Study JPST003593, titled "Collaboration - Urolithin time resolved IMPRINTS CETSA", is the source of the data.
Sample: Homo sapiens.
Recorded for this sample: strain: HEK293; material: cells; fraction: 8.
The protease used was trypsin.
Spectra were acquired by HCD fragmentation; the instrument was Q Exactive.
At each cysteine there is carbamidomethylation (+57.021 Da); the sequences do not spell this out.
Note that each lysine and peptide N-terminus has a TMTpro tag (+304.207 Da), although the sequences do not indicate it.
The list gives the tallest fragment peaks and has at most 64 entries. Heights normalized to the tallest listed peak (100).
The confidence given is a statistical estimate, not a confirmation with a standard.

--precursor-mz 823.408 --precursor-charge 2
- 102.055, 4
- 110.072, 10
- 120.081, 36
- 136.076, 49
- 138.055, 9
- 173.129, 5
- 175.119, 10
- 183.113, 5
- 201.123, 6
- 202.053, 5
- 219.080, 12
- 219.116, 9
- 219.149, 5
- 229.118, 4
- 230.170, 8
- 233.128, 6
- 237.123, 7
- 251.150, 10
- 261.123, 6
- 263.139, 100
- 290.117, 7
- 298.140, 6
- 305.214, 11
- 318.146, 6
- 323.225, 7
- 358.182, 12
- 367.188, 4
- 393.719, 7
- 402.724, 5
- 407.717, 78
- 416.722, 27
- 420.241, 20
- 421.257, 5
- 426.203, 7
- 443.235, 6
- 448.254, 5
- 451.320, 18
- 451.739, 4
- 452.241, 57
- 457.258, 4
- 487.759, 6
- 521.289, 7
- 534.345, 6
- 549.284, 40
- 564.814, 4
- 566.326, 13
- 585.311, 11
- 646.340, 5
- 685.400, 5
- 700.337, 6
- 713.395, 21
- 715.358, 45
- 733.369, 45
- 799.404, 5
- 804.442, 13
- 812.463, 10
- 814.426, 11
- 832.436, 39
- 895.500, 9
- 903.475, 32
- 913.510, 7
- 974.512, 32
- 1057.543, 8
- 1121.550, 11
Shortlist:
1. DEPSVAAM[Oxidation]VYPF (near certain)
Mods: oxidation on M8
Chemical formula: C69[13C]7H113N13[15N]2O23S
Calculated mass: 1644.8030 Da
Matched intensity: 56%
Cleavages seen: 10 of 11
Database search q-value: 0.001
Protein: ATP-citrate synthase (ACLY, P53396)
Position in protein: 522-533
Peptide ends: one end was not made by the enzyme
Order not fixed by the main ion series: P11-F12
Peak identities: y2 263.139 | y3 426.203 | b1 420.241 | b2 549.284 | b3 646.340 | b4 733.369 | b5 832.436 | b6 903.475 | b7 974.512 | b8 1121.550 | b4-H2O 715.358 | b5-H2O 814.426 | b8-CH4SO 1057.543 | a2 521.289 | a5 804.442 | AM[Oxidation] internal 219.080 | YP-CO internal 233.128 | YP internal 261.123 | AAM[Oxidation] internal 290.117 | AM[Oxidation]V internal 318.146 | immonium E 102.055 | immonium F 120.081 | immonium Y 136.076 | tag ion 305.214